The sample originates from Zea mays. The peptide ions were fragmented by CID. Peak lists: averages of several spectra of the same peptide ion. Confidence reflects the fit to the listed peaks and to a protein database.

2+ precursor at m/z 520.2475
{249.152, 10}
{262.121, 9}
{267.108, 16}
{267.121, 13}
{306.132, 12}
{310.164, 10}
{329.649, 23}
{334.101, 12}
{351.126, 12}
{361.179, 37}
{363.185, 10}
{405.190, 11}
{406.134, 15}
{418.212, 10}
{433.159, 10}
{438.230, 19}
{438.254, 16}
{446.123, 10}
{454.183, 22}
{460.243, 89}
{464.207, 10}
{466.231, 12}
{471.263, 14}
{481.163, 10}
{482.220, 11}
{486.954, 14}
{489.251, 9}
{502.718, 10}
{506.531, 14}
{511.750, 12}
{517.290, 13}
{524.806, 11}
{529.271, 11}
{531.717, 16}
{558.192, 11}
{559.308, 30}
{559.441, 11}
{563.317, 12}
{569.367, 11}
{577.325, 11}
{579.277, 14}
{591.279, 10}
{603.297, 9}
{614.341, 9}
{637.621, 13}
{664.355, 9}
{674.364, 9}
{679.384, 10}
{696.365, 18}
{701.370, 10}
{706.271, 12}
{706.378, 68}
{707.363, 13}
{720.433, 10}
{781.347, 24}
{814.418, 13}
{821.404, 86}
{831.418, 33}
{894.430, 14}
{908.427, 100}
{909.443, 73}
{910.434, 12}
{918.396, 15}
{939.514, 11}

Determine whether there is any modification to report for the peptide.
None to report.

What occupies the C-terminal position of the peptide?
Arginine, i.e. R.

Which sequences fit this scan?
MSDFVVGER (confident)

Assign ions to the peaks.
361.179 y(3), 460.243 y(4), 559.308 y(5), 706.378 y(6), 821.404 y(7), 908.427 y(8), 334.101 b(3), 481.163 b(4), 909.443 y(8) 13C, 910.434 y(8) 13C2

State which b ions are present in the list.
b3 and b4.

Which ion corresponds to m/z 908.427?
m/z 908.427 is assigned as y(8), that is, the last 8 residues (SDFVVGER), charge 1+.